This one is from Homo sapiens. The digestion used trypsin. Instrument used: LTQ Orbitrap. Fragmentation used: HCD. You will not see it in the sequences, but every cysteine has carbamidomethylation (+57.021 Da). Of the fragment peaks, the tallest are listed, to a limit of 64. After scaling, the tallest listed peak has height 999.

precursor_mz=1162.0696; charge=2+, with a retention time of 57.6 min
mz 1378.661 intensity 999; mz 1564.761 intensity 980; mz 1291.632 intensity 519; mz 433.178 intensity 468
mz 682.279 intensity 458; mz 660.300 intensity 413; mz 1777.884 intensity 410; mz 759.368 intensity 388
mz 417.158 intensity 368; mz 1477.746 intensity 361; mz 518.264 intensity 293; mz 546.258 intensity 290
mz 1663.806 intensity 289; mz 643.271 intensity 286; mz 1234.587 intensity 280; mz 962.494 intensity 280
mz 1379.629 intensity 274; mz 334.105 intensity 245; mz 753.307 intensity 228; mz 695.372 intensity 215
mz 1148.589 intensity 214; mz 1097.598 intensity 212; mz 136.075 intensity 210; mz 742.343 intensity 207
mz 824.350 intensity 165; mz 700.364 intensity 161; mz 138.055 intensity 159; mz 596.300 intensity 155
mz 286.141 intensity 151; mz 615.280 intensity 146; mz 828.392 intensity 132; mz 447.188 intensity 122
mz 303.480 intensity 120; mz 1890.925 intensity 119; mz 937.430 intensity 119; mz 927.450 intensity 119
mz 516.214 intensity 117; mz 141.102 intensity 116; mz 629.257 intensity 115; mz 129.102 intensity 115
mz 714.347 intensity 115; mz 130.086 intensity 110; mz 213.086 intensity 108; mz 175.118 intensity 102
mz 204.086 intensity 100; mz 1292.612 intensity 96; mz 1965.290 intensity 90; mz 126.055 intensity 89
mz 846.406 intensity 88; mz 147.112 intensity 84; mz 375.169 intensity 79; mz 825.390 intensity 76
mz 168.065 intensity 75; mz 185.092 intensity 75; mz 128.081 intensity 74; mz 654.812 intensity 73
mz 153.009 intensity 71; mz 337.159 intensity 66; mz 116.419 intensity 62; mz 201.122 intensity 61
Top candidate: VGEM(+15.99)INVSVSGPSLLAAHGAPDAD, very strong, 99%
Mods: oxidation on M4; Calculated mass: 2322.1162 Da; Precursor mass error: +3.6 ppm; Intensity explained: 74%; Bonds covered: 14 of 23; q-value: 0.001; Precursor neutral mass: 2322.125 Da
Ions assigned: a2 129.10, int(PS) 185.09, int(SL) 201.12, int(PD) 213.09, b3 286.14, int(GEM(+15.99)) 334.11, int(AAHG) 337.16, int(M(+15.99)IN) 375.17, y4 417.16, b4 433.18, int(GEM(+15.99)I) 447.19, a5 518.26, b5 546.26, b6-64 596.30, b6-17 643.27, b6 660.30, y7 682.28, b7-64 695.37, b7-17 742.34, y8 753.31, b7 759.37, y9 824.35, b8-18 828.39, b8 846.41, b9-18 927.45, y10 937.43, y13 1234.59, y14 1291.63, y15 1378.66, y16 1477.75, y17 1564.76, y18 1663.81, y19 1777.88, y20 1890.93